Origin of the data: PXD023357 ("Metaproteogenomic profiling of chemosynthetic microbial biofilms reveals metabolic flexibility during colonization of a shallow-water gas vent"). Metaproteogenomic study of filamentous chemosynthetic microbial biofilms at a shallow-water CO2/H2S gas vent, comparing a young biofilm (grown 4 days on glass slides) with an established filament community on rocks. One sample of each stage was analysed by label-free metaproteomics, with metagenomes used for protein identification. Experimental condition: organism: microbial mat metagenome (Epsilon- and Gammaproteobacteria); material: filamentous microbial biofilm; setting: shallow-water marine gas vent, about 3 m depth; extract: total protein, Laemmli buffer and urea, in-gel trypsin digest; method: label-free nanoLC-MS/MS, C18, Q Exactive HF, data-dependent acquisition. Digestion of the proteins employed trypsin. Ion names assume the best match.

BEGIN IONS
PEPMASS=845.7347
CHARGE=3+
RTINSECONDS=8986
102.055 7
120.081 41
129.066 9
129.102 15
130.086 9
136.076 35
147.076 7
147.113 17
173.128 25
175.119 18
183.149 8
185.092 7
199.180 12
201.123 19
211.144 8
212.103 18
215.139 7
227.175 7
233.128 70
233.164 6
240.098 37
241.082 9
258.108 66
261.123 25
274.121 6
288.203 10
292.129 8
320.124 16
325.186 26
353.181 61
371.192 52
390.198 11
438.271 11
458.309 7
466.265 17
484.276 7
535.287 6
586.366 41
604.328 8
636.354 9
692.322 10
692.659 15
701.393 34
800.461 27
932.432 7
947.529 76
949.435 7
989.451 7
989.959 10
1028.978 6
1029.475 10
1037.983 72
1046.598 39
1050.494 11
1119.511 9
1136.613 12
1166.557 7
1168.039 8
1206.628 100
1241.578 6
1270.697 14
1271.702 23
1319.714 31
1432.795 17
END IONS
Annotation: 147.113 -> y1, 390.198 -> y3, 604.328 -> y5, 1050.494 -> y9, 932.432 -> y16(2+), 989.451 -> y17(2+), 1037.983 -> y18(2+), 1119.511 -> y19(2+), 1168.039 -> y20(2+), 201.123 -> b2, 1241.578 -> b11, 129.102 -> y1-H2O, 130.086 -> y1-NH3, 1028.978 -> y18-H2O(2+), 1029.475 -> y18-NH3(2+), 173.128 -> a2, 102.055 -> immonium E, 120.081 -> immonium F, 136.076 -> immonium Y, 989.959 -> y17(2+)+i
Candidate: ISPYPNFSALELMTSEETLNEK, carrying a sodium ion in place of a proton (+21.982 Da) at an undetermined site 90%
Precursor neutral mass: 2534.182 Da